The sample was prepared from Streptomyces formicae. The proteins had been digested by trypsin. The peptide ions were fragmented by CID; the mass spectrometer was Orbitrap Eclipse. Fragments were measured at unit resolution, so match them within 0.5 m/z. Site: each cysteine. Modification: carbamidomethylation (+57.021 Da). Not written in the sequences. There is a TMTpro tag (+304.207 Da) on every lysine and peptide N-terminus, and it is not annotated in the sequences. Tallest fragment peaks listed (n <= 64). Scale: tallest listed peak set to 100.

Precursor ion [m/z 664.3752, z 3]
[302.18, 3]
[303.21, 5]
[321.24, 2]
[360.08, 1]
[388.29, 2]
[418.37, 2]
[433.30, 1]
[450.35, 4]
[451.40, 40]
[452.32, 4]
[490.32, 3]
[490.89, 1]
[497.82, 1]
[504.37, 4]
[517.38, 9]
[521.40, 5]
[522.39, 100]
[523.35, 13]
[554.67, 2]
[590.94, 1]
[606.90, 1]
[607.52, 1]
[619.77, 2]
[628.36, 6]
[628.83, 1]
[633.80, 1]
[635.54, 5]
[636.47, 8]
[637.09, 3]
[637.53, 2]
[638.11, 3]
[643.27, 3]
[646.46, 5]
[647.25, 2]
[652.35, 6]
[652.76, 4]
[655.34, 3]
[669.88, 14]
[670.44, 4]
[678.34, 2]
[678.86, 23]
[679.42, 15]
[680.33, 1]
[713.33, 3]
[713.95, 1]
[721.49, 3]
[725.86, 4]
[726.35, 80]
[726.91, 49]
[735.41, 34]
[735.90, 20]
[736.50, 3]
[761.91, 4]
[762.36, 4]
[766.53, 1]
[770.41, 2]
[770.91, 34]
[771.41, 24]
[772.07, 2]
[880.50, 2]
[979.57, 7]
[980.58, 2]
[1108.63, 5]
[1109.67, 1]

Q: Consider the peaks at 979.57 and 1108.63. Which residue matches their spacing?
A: The gap comes to 129.06. The residue that fits is glutamate (E), residue mass 129.04.

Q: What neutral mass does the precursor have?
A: Subtract 1.00728 from the m/z and multiply the result by 3: 1990.104 Da.

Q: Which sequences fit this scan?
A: NFISNVEM[Oxidation]TLAK
Chance of being right: 0.99

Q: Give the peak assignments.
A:
451.40	y1
452.32	y1 iso1
490.32	b6^2+
504.37	y2-H2O
522.39	y2
523.35	y2 iso1
628.36	b8^2+
635.54	y3
669.88	b9-H2O^2+
678.86	b9^2+
679.42	b3
680.33	b3 iso1
713.33	y10^2+
726.35	b10-H2O^2+
735.41	b10^2+
761.91	b11-H2O^2+
770.91	b11^2+
979.57	b6
980.58	b6 iso1
1108.63	b7
1109.67	b7 iso1

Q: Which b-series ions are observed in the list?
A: b3, b6, b7, b8, b9, b10 and b11.

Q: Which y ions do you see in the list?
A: y1, y2, y3 and y10.

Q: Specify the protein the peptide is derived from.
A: Phosphoenolpyruvate carboxylase (ppc, A0A291Q9V6), residues 796 to 807.

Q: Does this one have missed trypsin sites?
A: No missed cleavages.